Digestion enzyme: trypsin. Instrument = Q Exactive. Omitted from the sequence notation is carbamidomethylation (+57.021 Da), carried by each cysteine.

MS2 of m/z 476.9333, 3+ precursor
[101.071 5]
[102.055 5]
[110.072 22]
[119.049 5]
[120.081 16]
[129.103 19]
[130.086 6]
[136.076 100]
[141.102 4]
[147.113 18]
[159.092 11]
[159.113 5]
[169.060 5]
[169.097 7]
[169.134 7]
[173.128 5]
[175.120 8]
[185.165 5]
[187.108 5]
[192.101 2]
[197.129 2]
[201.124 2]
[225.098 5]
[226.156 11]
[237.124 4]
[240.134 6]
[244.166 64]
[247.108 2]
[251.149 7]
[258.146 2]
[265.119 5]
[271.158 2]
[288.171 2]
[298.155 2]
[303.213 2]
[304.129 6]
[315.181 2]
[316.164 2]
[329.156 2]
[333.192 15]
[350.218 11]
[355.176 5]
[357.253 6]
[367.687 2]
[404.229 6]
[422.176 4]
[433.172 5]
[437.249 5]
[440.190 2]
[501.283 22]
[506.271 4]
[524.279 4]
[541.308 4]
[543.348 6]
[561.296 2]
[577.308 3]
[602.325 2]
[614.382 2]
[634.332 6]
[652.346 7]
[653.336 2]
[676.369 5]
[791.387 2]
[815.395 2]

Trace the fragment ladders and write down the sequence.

The neutral mass of the precursor (m/z 476.9333, 3+) is 1427.778 Da.

y series | from C-terminus | start H2O + H+ (19.018):
y1 147.113: +128.095 = K
y2 244.166: +97.053 = P
y3 357.253: +113.087 = L/I
y 543.348: +186.095 = tentatively W, or S + V, order unknown
y 614.382: +71.034 = A
Step from the last y ion to MH+: 814.40 = an open gap

Reading the b ions from the N-terminus, with a proton (1.007) as the start:
b 350.218: +349.211 = an open gap
b 437.249: +87.031 = S
b 524.279: +87.030 = S
b 652.346: +128.067 = Q
b 815.395: +163.049 = Y

These steps get as far as [gap 349.211]SSQYA[gap 186.095]LPK, leaving the gaps open. Read L as L or I.

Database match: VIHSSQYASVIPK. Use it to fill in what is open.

- VIH: calculated 349.211, observed 349.211
- SV: calculated 186.100, observed 186.095
Total: 1427.777 Da calculated, 1427.778 Da from the precursor.

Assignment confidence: 0.99
Annotated peaks: y(1) = 147.113, y(2) = 244.166, y(3) = 357.253, y(5) = 543.348, y(6) = 614.382, b(3) = 350.218, b(4) = 437.249, b(5) = 524.279, b(6) = 652.346, b(7) = 815.395, y(1)-H2O = 129.103, y(1)-NH3 = 130.086, y(2)-H2O = 226.156, b(5)-H2O = 506.271, b(6)-H2O = 634.332, a(2) = 185.165, SV-CO internal = 159.113, SV-H2O internal = 169.097, SV internal = 187.108, HS internal = 225.098, ASV-H2O internal = 240.134, IH internal = 251.149, ASV internal = 258.146, HSSQ internal = 440.190, imm Q = 101.071, imm H = 110.072, imm Y = 136.076